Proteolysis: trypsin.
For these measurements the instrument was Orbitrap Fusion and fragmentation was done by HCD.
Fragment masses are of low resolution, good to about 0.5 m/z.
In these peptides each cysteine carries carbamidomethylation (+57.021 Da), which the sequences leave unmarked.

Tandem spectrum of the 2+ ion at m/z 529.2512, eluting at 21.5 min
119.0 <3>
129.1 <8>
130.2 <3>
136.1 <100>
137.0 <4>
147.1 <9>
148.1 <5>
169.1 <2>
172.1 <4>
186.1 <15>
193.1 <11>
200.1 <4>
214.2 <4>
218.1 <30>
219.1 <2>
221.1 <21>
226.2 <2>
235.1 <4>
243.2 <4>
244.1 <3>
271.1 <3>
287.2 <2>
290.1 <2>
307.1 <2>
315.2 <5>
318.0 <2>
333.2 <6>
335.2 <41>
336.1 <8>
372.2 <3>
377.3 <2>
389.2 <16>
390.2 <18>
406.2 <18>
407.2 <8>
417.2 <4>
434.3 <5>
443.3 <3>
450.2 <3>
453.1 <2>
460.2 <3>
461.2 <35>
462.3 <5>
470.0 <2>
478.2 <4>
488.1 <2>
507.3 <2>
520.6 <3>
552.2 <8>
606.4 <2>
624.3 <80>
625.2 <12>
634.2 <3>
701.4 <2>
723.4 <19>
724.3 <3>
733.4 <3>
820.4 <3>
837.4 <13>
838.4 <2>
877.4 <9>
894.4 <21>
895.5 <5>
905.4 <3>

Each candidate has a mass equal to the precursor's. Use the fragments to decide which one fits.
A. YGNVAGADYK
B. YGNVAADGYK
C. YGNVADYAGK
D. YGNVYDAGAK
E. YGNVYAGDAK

(E)
Matched b and y ions by option: 8 for A, 8 for B, 8 for C, 10 for D and 12 for E.

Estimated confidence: 99%
Identified fragments: 129.1 [y1-H2O+], 147.1 [y1+], 193.1 [a2+], 200.1 [y2-H2O+], 218.1 [y2+], 221.1 [b2+], 307.1 [a3+], 315.2 [y3-H2O+], 318.0 [b3-NH3+], 333.2 [y3+], 335.2 [b3+], 372.2 [y4-H2O+], 390.2 [y4+], 406.2 [a4+], 417.2 [b4-NH3+], 434.3 [b4+], 443.3 [y5-H2O+], 461.2 [y5+], 462.3 [y5+ isotope], 624.3 [y6+], 625.2 [y6+ isotope], 723.4 [y7+], 724.3 [y7+ isotope], 820.4 [y8-NH3+], 837.4 [y8+], 838.4 [y8+ isotope], 877.4 [y9-NH3+], 894.4 [y9+], 895.5 [y9+ isotope]